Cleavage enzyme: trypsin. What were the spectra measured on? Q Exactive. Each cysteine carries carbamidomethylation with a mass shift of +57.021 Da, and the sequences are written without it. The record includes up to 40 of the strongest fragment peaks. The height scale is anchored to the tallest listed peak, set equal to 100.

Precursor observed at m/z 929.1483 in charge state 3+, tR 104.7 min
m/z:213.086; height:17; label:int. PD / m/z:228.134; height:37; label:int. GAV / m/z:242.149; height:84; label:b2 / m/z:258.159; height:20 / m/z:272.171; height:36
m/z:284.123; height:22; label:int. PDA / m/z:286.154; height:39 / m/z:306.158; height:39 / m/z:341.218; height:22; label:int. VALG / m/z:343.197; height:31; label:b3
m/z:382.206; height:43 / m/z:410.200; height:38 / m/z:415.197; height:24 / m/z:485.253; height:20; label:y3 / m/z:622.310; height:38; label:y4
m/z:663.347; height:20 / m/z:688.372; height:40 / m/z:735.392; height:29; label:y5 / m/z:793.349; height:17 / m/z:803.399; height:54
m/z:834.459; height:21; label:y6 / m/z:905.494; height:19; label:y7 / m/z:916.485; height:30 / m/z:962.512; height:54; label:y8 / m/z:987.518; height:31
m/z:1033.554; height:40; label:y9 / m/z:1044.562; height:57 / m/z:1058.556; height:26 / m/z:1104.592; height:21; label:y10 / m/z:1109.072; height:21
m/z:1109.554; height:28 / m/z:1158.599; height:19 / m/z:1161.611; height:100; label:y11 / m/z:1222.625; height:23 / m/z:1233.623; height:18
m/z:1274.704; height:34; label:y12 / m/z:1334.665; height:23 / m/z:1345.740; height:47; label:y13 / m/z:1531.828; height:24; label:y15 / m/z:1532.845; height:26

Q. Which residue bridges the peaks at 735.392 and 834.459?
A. The residue mass of valine (V) is 99.068, which matches the gap of 99.067.

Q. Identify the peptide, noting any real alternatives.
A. LQTPDALGCQGLSVALGAAGAVLHYFR (high, 99%)

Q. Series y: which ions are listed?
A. y3, y4, y5, y6, y7, y8, y9, y10, y11, y12, y13 and y15.

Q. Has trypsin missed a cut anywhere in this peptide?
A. No missed sites.

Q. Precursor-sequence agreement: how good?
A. The error is -5.4 ppm relative to the theoretical m/z of 929.1533.